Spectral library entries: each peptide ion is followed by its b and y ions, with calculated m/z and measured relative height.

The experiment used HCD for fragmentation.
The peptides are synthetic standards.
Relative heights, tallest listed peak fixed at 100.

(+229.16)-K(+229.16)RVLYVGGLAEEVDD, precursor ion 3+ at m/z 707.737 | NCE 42
134.045 21 y1
249.072 36 y2
294.218 5 b1++
348.140 1 y3
372.268 8 b2++
421.802 3 b3++
478.344 9 b4++
559.876 14 b5++
587.428 8 b1
609.410 9 b6++
637.921 16 b7++
666.432 100 b8++
722.974 51 b9++
758.492 29 b10++
823.014 18 b11++
887.535 4 b12++
1118.745 1 b5
1331.856 6 b8
1444.940 1 b9

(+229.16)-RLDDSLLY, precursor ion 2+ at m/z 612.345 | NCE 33
182.081 21 y1
295.165 20 y2
365.208 58 b4++
386.271 2 b1
408.724 34 b5++
465.266 82 b6++
521.808 100 b7++
614.382 5 b3
729.409 8 b4
816.441 10 b5
929.525 33 b6
1042.609 11 b7

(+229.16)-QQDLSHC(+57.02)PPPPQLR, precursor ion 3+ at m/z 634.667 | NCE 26
175.119 2 y1
305.687 2 y5++
354.214 9 y6++
402.740 53 y7++
469.748 25 b6++
482.755 9 y8++
513.314 1 y4
549.764 89 b7++
551.285 5 y9++
594.801 1 y10++
598.290 5 b8++
601.314 10 b3
610.367 7 y5
646.816 1 b9++
651.343 6 y11++
707.420 17 y6
714.398 4 b4
801.430 17 b5
804.473 100 y7
807.898 1 b12++
864.440 2 b13++
938.489 11 b6
964.503 12 y8
1098.520 17 b7

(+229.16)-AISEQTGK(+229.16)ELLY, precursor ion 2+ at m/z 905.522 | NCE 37
295.165 1 y2
301.207 67 b1
414.291 39 b2
501.323 19 b3
630.366 32 b4
637.379 27 b8++
701.901 100 b9++
755.422 1 y11++
758.443 82 b10++
814.985 25 b11++
859.472 15 b6
894.550 6 y5
916.494 11 b7
951.571 19 y6
1052.619 16 y7
1180.677 9 y8
1273.752 2 b8
1309.720 5 y9
1396.752 17 y10
1509.836 9 y11

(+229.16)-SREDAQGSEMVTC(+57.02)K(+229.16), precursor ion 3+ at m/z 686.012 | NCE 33
268.657 6 y2++
301.677 6 b3++
319.181 11 y3++
359.190 64 b4++
376.276 27 y1
394.709 3 b5++
458.738 10 b6++
487.249 9 b7++
530.765 16 b8++
536.306 49 y2
595.286 88 b9++
637.354 100 y3
660.806 74 b10++
670.331 2 y10++
710.340 37 b11++
717.373 10 b4
736.422 38 y4
760.864 10 b12++
788.410 2 b5
867.463 17 y5
973.490 2 b7
996.506 6 y6
1060.522 2 b8
1083.538 2 y7
1140.559 6 y8
1189.565 12 b9
1320.605 9 b10
1339.655 9 y10
1419.674 2 b11